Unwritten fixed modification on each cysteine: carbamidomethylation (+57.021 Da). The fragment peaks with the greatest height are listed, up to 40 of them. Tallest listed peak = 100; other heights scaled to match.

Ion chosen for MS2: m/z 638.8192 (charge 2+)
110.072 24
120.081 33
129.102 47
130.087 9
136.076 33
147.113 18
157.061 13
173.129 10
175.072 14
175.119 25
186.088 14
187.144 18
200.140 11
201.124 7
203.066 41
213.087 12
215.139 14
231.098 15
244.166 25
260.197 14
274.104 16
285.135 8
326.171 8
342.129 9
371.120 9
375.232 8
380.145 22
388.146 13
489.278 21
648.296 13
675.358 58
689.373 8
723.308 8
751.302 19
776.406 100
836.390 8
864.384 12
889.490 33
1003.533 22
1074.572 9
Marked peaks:
y_6	776.406
y_5	675.358
b_2	203.066
y_7	889.490
y_1	175.119
y_8	1003.533
y_4	489.278
int LT-CO	187.144
b_3	274.104
int AN	186.088
a_2	175.072
int LT	215.139
b_4	388.146
int SL-CO	173.129
y_9	1074.572
b_4-NH3	371.120
y_3	375.232
int SL	201.124
Suggested sequence: SDANLTWNSLR
Chance of being right: 99%
Modifications: none
Elemental formula: C54H85N17O19
Precursor mass error: +2.4 ppm
Intensity explained: 54%
Backbone bonds with an ion: 8 of 10
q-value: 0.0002
Observed mass: 1275.624 Da
Order taken from the database: S1-D2, S9-L10

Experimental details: Digested with trypsin. Spectrometer: Q Exactive HF-X.